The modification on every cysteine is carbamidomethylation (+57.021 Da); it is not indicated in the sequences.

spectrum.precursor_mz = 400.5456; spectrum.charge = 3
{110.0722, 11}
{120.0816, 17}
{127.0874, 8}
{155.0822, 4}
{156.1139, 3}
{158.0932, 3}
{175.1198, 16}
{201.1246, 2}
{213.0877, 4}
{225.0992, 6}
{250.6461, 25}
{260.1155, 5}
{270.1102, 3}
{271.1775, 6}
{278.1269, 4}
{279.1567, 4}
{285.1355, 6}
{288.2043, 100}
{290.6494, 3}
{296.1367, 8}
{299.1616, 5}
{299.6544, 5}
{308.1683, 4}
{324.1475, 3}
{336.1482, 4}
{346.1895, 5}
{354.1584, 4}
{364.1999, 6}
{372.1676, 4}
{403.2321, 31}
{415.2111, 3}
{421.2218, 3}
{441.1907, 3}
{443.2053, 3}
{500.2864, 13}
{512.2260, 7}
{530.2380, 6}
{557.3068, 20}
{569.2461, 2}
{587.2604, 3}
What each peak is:
* 175.1198 = y1 +R
* 288.2043 = y2 +L
* 403.2321 = y3 +D
* 500.2864 = y4 +P
* 250.6461 = y4++
* 557.3068 = y5 +G
* 279.1567 = y5++
* 296.1367 = b3 +ASH
* 443.2053 = b4 +F
* 530.2380 = b5 +S
* 158.0932 = y1-NH3
* 271.1775 = y2-NH3
* 278.1269 = b3-H2O
* 512.2260 = b5-H2O
* 415.2111 = a4
* 127.0874 = int(GP-CO)
* 155.0822 = int(GP)
* 201.1246 = int(SL)
* 213.0877 = int(PD)
* 225.0992 = int(SH)
* 270.1102 = int(GPD)
* 285.1355 = int(HF)
* 354.1584 = int(SHF-H2O)
* 372.1676 = int(SHF)
* 110.0722 = imm(H)
* 120.0816 = imm(F)
Interpretation: ASHFSLGPDLR
Match confidence: high
Calculated monoisotopic mass: 1198.6095 Da
From protein: Stabilizer of axonemal microtubules 5 (SAXO5, Q8NA69)
Taxon: Homo sapiens
Order not fixed by the main ion series: A1-H3

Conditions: The sample is from Homo sapiens. Proteins were proteolysed with trypsin. The method of fragmentation was HCD.